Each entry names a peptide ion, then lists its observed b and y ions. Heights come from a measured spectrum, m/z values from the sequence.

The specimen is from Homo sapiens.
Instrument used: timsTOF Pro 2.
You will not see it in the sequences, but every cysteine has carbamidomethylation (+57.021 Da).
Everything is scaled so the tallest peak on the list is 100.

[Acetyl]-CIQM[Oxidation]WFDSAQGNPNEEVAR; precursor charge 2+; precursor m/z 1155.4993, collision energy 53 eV
474.27 / 48 (y4)
603.31 / 100 (y5)
717.35 / 38 (y6)
814.41 / 67 (y7)
985.47 / 44 (y9)
1113.53 / 75 (y10)
1184.57 / 61 (y11)

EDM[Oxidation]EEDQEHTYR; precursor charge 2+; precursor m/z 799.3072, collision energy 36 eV
439.23 / 100 (y3)
576.29 / 65 (y4)
833.39 / 81 (y6)
948.42 / 82 (y7)
1022.33 / 10 (b8)
1206.50 / 100 (y9)

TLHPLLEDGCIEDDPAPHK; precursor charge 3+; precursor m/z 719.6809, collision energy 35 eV
352.20 / 58 (b3)
381.22 / 37 (y3)
402.73 / 69 (b7++)
449.25 / 47 (b4)
549.31 / 100 (y5)
664.34 / 33 (y6)
675.42 / 62 (b6)
779.37 / 86 (y7)
804.46 / 75 (b7)
903.42 / 71 (y16++)
908.41 / 41 (y8)
919.49 / 36 (b8)
976.51 / 43 (b9)
1021.49 / 28 (y9)
1136.54 / 34 (b10)
1238.55 / 31 (y11)
1249.62 / 64 (b11)

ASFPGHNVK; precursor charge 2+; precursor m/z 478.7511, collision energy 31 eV
360.22 / 46 (y3)
497.28 / 12 (y4)
554.30 / 78 (y5)
651.36 / 100 (y6)
798.43 / 79 (y7)
885.46 / 36 (y8)

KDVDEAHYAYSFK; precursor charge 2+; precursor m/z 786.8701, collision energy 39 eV
381.21 / 65 (y3)
458.22 / 43 (b4)
544.28 / 71 (y4)
587.27 / 50 (b5)
615.31 / 68 (y5)
658.30 / 54 (b6)
778.38 / 65 (y6)
795.36 / 100 (b7)
915.44 / 38 (y7)
986.47 / 44 (y8)
1029.46 / 29 (b9)
1230.54 / 14 (y10)
1279.56 / 54 (b11)

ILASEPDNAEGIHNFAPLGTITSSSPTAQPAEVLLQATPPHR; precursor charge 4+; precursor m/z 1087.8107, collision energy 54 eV
385.24 / 31 (b4)
506.28 / 53 (y4)
514.29 / 66 (b5)
607.33 / 32 (y5)
678.37 / 19 (y6)
714.90 / 100 (y13++)
806.43 / 5 (y7)
814.45 / 38 (y15++)
840.41 / 51 (b8)
919.51 / 23 (y8)
1032.59 / 17 (y9)
1040.49 / 32 (b10)
1081.05 / 9 (b21++)
1210.59 / 70 (b12)
1310.65 / 45 (b26++)
1428.80 / 34 (y13)
1556.85 / 36 (y14)

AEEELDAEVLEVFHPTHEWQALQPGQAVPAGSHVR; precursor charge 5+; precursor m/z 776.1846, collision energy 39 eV
201.09 / 10 (b2)
330.13 / 10 (b3)
362.20 / 10 (y7++)
411.25 / 7 (y3)
459.17 / 8 (b4)
498.28 / 6 (y4)
555.30 / 11 (y5)
572.26 / 4 (b5)
588.32 / 6 (y12++)
626.34 / 10 (y6)
652.35 / 10 (y13++)
687.28 / 8 (b6)
723.39 / 100 (y7)
808.44 / 12 (y16++)
822.46 / 5 (y8)
887.36 / 4 (b8)
893.50 / 2 (y9)
973.96 / 7 (b17++)
986.43 / 4 (b9)
1021.55 / 6 (y10)
1034.53 / 1 (y19++)
1038.48 / 3 (b18++)
1078.58 / 8 (y11)
1175.63 / 3 (y12)
1195.55 / 5 (b20++)
1287.61 / 5 (b22++)
1577.76 / 1 (b28++)

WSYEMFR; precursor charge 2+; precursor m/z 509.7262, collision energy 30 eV
322.19 / 33 (y2)
453.23 / 69 (y3)
566.22 / 25 (b4)
582.27 / 100 (y4)
745.33 / 85 (y5)
832.37 / 78 (y6)

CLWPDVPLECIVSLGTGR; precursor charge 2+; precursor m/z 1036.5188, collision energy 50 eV
274.12 / 99 (b2)
460.20 / 68 (b3)
557.25 / 6 (b4)
590.33 / 31 (y6)
672.28 / 54 (b5)
771.35 / 28 (b6)
802.48 / 35 (y8)
1091.55 / 31 (y10)
1301.69 / 41 (y12)
1612.84 / 100 (y15)